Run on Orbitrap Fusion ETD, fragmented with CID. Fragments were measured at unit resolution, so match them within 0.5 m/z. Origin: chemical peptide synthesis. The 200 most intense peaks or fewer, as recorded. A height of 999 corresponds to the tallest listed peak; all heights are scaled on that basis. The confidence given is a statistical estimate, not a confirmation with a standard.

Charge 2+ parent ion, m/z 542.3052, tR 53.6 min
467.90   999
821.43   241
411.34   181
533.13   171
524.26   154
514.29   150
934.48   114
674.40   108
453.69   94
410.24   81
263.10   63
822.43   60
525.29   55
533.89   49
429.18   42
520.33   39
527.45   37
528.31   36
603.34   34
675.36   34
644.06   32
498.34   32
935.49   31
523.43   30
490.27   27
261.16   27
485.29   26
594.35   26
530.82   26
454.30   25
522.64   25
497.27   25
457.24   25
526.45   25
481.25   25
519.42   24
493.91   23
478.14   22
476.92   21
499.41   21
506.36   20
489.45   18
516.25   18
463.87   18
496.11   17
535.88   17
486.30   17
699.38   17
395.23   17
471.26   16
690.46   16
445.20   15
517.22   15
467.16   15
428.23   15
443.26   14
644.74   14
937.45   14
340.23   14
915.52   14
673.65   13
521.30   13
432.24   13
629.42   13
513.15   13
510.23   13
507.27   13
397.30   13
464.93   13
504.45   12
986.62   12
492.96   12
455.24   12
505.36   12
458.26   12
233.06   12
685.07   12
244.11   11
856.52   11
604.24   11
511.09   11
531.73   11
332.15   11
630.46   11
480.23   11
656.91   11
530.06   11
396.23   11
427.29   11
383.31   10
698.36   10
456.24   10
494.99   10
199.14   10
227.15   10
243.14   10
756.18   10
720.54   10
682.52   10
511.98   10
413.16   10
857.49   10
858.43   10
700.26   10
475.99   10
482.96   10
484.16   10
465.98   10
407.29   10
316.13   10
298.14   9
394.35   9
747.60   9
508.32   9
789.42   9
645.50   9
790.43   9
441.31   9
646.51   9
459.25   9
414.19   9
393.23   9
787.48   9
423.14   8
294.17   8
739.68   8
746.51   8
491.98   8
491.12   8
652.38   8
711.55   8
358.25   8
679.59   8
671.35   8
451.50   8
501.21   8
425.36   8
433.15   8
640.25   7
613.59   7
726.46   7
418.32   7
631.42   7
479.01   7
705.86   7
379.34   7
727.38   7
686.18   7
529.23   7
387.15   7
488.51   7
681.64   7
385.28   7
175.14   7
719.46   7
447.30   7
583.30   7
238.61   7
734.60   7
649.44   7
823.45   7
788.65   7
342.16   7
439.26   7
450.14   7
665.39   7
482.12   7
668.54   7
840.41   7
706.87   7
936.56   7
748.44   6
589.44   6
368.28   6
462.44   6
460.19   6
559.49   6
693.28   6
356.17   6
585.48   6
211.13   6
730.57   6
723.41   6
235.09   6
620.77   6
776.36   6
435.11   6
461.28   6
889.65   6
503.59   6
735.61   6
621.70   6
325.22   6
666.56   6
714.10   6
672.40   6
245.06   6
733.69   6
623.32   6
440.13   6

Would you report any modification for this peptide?
No modification to report.

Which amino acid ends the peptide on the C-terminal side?
Residue: methionine (M).

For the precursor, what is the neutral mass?
Multiplying (m/z − 1.00728) by 2 gives a neutral mass of 1082.596 Da.

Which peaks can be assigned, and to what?
| m/z | ion |
|---|---|
| 263.10 | y(2) |
| 410.24 | y(3) |
| 411.34 | b(8)++ |
| 467.90 | b(9)++ |
| 481.25 | y(4) |
| 482.12 | y(4) 13C |
| 490.27 | b(5) |
| 491.12 | b(5) 13C |
| 514.29 | y(9)++ |
| 533.13 | precursor-H2O++ |
| 594.35 | y(5) |
| 603.34 | b(6) |
| 604.24 | b(6) 13C |
| 674.40 | b(7) |
| 821.43 | b(8) |
| 822.43 | b(8) 13C |
| 934.48 | b(9) |
| 935.49 | b(9) 13C |

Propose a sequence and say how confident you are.
GHVPVLAFIM [99%]

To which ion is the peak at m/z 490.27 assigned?
Assignment for m/z 490.27: b(5), i.e. the first 5 residues (GHVPV), charge 1+.

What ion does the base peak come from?
m/z 467.90 corresponds to b(9)++, i.e. the first 9 residues (GHVPVLAFI), charge 2+.